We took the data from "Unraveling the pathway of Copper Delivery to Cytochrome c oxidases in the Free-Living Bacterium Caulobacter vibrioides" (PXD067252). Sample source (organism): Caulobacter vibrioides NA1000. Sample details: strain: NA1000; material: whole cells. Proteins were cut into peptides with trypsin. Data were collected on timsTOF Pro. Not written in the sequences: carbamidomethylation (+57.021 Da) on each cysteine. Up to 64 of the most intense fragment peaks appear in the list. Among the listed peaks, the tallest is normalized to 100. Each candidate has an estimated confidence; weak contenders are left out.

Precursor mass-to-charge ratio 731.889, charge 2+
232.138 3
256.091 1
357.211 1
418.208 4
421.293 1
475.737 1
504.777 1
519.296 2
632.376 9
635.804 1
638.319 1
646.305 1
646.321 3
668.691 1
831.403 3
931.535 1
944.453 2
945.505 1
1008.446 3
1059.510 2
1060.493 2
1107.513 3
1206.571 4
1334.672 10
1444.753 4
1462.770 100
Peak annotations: 232.138 is y2, 418.208 is y4, 519.296 is b4, 632.376 is b5, 646.321 is y6, 831.403 is y8, 1059.510 is y10, 1206.571 is y11, 1334.672 is y12, 1462.770 is parent
Possible sequences:
- KKFDLGQIDADGR, 99%
Mods: none
Molecular formula: C63H103N19O21
Cleavages seen: 8 of 12
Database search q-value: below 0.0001
Protein match: DnaJ-class molecular chaperone (CCNA_02860, A0A0H3CBN0)
Location: 63-75
Species: Caulobacter vibrioides